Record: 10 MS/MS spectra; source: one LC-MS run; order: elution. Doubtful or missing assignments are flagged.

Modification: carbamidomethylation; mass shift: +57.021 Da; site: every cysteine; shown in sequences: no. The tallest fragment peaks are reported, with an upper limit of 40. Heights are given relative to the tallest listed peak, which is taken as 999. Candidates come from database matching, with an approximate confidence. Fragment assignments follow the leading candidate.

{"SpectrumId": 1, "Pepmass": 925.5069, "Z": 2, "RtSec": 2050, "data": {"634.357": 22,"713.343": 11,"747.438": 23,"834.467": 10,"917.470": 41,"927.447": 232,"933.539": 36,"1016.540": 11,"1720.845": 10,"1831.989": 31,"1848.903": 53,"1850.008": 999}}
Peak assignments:
mz,ion
1850.008,prec
917.470,y9
933.539,b9
747.438,b7
634.357,b6
1016.540,y10
834.467,b8
Plausible peptides:
1. KGVSYVLSVPVNNTSGTK | tentative, 60%

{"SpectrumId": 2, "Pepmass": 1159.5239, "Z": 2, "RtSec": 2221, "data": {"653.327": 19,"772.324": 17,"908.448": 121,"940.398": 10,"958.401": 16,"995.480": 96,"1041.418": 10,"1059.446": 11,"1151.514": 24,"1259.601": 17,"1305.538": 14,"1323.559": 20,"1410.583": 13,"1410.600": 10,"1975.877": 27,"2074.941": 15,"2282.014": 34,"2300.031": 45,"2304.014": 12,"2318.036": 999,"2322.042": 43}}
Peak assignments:
mz,ion
2318.036,prec
908.448,y9
995.480,y10
1975.877,y19
1323.559,b12
653.327,y6
772.324,b8
1259.601,y12
958.401,b9
2074.941,y20
1305.538,b12-H2O
1059.446,b10
1410.600,b13
940.398,b9-H2O
Plausible peptides:
1. ENVGSGNNWTTYSPGTGSFNTK | fairly confident, 90%
Calculated mass: 2317.0247 Da
Precursor error: +3.7 ppm
Cleavages seen: 8 of 21
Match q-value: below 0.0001

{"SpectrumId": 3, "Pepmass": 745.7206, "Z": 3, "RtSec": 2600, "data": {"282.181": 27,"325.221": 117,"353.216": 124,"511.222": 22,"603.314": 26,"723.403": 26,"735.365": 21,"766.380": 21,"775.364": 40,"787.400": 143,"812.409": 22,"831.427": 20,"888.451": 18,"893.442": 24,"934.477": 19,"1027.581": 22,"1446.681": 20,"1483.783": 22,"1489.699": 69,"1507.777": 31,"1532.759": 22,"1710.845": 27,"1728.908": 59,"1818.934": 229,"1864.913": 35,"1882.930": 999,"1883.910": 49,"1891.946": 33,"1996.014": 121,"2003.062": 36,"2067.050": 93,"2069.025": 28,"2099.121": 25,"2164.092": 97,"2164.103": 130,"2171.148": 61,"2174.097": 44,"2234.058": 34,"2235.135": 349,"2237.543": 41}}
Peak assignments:
mz,ion
1882.930,y16
2235.135,prec
1818.934,y16-CH4SO
787.400,y7
2164.103,y19
353.216,b4
1996.014,y17
325.221,a4
2067.050,y18
2003.062,y18-CH4SO
1864.913,y16-H2O
1507.777,y13
282.181,PAI internal
723.403,y7-CH4SO
893.442,y15^2
934.477,b17-NH3^2
Plausible peptides:
1. APAIPYDYTSQIKPELPGM(ox)K | fairly confident, 90%
Calculated mass: 2234.1293 Da
Precursor error: +4.8 ppm
Cleavages seen: 7 of 19
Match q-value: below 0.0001

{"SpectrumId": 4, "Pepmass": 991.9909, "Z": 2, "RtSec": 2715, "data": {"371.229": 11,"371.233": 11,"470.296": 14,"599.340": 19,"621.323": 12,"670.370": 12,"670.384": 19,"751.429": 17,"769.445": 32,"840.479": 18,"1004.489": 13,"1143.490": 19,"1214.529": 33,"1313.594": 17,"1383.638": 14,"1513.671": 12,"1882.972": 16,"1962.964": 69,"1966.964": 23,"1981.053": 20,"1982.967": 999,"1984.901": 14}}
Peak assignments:
mz,ion
1982.967,prec
1214.529,y10
769.445,b7
1143.490,y9
599.340,b5
840.479,b8
1313.594,y11
751.429,b7-H2O
470.296,b4
1513.671,y13
621.323,y5
670.370,b6
371.229,b3
Plausible peptides:
1. EKLVEAVADYDETLMEK | fairly confident, 90%
Calculated mass: 1981.9554 Da
Precursor error: +6.0 ppm
Cleavages seen: 7 of 16
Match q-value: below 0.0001

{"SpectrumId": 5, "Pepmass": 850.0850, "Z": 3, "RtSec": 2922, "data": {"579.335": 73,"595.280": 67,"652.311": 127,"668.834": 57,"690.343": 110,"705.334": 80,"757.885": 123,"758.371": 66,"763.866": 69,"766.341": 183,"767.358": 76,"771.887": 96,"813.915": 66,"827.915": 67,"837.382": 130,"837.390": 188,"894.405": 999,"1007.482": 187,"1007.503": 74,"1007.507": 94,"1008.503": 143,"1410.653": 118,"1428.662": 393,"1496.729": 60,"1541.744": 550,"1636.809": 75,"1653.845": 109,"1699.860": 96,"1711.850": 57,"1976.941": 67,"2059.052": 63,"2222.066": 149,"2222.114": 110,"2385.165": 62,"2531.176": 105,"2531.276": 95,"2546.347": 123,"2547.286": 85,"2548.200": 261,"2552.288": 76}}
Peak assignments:
mz,ion
894.405,y8
1541.744,b13
1428.662,b12
1007.482,y9
766.341,y6
837.382,y7
652.311,y5
1410.653,b12-H2O
2222.114,y20
1636.809,b14-H2O
595.280,y4
827.915,b14^2
2059.052,y19
2385.165,y21
1711.850,b15
Plausible peptides:
1. YYYGYHPGVLTNLLGANGYQER | fairly confident, 90%
Calculated mass: 2547.2183 Da
Precursor error: +5.8 ppm
Cleavages seen: 10 of 21
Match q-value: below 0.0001

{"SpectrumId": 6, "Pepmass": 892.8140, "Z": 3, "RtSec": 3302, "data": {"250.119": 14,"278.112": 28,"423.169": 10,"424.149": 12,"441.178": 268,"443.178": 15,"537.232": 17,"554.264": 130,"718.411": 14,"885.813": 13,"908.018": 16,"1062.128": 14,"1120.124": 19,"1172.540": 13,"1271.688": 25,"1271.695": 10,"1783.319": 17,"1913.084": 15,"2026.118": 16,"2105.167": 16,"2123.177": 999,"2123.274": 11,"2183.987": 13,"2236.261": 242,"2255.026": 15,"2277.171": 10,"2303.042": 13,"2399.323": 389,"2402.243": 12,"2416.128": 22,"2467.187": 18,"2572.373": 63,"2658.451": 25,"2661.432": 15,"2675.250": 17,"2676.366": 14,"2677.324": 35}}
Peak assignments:
mz,ion
2123.177,y19
2399.323,y21
441.178,b3
2236.261,y20
554.264,b4
278.112,b2
1271.688,y11
537.232,b4-NH3
2105.167,y19-H2O
2026.118,y18
718.411,y6
250.119,a2
424.149,b3-NH3
423.169,b3-H2O
Plausible peptides:
1. NYYIPNVIQTAKPDEIVLITSER | fairly confident, 90%
Calculated mass: 2675.4170 Da
Precursor error: +1.2 ppm
Cleavages seen: 6 of 22
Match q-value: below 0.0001

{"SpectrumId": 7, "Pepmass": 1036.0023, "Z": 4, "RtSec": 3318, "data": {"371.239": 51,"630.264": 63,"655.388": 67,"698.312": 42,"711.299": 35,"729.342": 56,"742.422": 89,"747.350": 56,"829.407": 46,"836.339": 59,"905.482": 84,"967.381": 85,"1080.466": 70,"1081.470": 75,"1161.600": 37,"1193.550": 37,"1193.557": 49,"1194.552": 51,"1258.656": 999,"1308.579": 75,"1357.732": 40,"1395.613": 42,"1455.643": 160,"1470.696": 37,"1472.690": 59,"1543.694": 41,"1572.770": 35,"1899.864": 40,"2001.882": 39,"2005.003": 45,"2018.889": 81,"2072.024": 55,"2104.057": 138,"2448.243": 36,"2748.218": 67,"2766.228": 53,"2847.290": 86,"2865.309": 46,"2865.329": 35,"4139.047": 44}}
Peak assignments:
mz,ion
1258.656,y12
2104.057,y20
742.422,y7
967.381,b9
905.482,y8
1081.470,b10 13C
1308.579,b12
1080.466,b10
655.388,y6
836.339,b8
2766.228,b27-H2O
371.239,y3
1194.552,b11 13C
2865.309,b28-H2O
2005.003,y19
1395.613,b13
1357.732,y13
1193.550,b11
1161.600,y11
2448.243,y24
Plausible peptides:
1. NGTFEASEMILDSPSNGTSVVGNNNFTVPANAYSGNLPVR | fairly confident, 90%
Calculated mass: 4139.9495 Da
Precursor error: +7.4 ppm
Cleavages seen: 16 of 39
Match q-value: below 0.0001

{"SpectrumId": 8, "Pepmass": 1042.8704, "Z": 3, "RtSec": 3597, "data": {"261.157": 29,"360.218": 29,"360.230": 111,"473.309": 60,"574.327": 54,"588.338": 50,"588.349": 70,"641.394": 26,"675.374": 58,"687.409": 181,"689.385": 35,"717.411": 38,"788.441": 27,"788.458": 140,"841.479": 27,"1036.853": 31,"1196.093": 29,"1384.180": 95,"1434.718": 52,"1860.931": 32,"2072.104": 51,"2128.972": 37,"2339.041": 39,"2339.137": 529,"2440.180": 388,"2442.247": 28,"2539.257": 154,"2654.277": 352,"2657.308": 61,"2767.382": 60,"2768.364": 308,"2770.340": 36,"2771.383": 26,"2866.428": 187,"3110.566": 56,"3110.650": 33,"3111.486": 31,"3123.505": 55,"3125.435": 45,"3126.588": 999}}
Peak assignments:
mz,ion
3126.588,prec
2339.137,y20
2440.180,y21
2654.277,y23
2866.428,y25
687.409,b6
2539.257,y22
788.458,b7
360.230,b3
1384.180,y24^2
2767.382,y24
473.309,b4
588.338,b5
2128.972,y18
1036.853,prec-H2O^3
261.157,b2
Plausible peptides:
1. LFVIDVTPLAEDEDYADIKDELAEFKK | fairly confident, 90%
Calculated mass: 3125.5696 Da
Precursor error: +6.3 ppm
Cleavages seen: 7 of 26
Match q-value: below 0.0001

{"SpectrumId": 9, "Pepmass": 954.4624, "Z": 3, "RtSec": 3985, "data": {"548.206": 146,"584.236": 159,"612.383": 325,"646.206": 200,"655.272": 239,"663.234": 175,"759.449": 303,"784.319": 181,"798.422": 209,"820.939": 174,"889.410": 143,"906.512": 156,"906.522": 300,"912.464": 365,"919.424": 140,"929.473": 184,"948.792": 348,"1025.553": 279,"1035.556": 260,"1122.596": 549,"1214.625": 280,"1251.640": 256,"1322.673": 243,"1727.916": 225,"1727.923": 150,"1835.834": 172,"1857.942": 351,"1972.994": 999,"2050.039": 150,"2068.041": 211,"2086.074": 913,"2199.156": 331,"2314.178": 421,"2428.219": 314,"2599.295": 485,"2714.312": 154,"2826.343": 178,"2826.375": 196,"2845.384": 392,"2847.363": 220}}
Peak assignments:
mz,ion
1972.994,y18
2086.074,y19
2599.295,y24
2314.178,y21
912.464,y8
948.792,prec-NH3^3
2199.156,y20
2428.219,y22
1214.625,y22^2
1025.553,y9
1322.673,y12-NH3
1727.916,y16
2068.041,y19-H2O
798.422,y7
646.206,b6-NH3
663.234,b6
820.939,y15^2
2714.312,y25
548.206,b5
889.410,b8
Plausible peptides:
1. FDGNNDLLNMSTSLSNLLNGTINHTR | fairly confident, 90%
Calculated mass: 2860.3774 Da
Precursor error: -4.2 ppm
Cleavages seen: 12 of 25
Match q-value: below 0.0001
Probably mixed in: GYFSEAESEFFGLIGPR, 2+, precursor 953.45. Ions: b5 584.236, y6 612.383, b6 655.272, y7 759.449, b7 784.319, y8 906.522, y9 1035.556, y10 1122.596, y11 1251.640

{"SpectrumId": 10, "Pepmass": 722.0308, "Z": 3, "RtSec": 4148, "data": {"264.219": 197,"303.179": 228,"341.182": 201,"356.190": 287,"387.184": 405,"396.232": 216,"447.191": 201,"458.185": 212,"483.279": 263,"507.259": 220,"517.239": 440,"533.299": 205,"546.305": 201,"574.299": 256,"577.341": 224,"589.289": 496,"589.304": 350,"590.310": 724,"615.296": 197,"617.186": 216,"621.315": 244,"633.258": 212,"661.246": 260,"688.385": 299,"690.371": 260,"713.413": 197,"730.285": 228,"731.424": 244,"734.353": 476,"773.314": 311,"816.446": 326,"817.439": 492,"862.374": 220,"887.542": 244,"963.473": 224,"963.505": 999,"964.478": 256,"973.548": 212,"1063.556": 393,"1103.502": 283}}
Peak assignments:
mz,ion
963.505,y10
589.304,y6
816.446,y9
688.385,y7
661.246,b6
303.179,y2
730.285,b7-H2O
633.258,a6
447.191,LDMS internal
Plausible peptides:
1. DADLDMSIIGAVFGAVGTAGQR | fairly confident, 90%
Calculated mass: 2163.0630 Da
Precursor error: +3.5 ppm
Cleavages seen: 6 of 21
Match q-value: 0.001

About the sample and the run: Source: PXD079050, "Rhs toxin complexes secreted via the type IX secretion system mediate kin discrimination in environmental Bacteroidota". The sample was obtained from Chryseobacterium nematophagum. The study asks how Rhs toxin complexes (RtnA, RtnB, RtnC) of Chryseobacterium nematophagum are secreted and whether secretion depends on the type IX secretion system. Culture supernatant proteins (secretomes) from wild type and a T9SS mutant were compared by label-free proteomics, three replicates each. Experimental condition: material: culture supernatant (secreted proteins); genotype: wild type; time: overnight culture; extract: TCA precipitation. Digestion of the proteins employed trypsin. For these measurements the instrument was timsTOF HT.